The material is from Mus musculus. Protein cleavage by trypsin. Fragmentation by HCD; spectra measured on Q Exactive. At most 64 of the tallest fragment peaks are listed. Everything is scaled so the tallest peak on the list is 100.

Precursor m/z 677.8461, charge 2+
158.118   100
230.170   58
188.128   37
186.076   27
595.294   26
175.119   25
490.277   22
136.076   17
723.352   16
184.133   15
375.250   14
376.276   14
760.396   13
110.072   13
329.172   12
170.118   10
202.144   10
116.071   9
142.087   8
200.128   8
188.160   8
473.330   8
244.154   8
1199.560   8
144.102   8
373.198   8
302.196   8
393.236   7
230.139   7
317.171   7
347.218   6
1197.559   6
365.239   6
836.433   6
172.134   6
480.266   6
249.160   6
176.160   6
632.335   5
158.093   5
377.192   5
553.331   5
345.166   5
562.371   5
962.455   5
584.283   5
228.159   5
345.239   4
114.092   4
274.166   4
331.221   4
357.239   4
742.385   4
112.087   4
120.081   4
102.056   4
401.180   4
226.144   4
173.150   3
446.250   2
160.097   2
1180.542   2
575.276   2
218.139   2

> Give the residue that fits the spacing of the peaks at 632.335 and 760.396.
Observed 128.061, residue mass 128.059, matched to glutamine (Q).

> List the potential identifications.
1) (+229.16)-YSN(+0.98)QITNER [0.99]

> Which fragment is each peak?
whole tag 230.170 | b3 595.294 | y1 175.119 | imm. Y 136.076 | b4 723.352 | y6 760.396 | b1 393.236 | a1 365.239 | b5 836.433 | b2 480.266 | y5 632.335 | y1-NH3 158.093 | y8 962.455 | y6-H2O 742.385 | imm. R-NH3 112.087 | imm. E 102.056 | y3-NH3 401.180

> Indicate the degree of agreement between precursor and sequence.
Theory gives m/z 677.8437; the error is then +3.6 ppm.

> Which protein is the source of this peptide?
Nebulin-related-anchoring protein (Nrap, Q80XB4), residues 1224 to 1232.

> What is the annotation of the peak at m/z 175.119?
Ion y1 is the peak at m/z 175.119: the last residue (R), charge 1+.

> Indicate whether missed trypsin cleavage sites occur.
None were missed.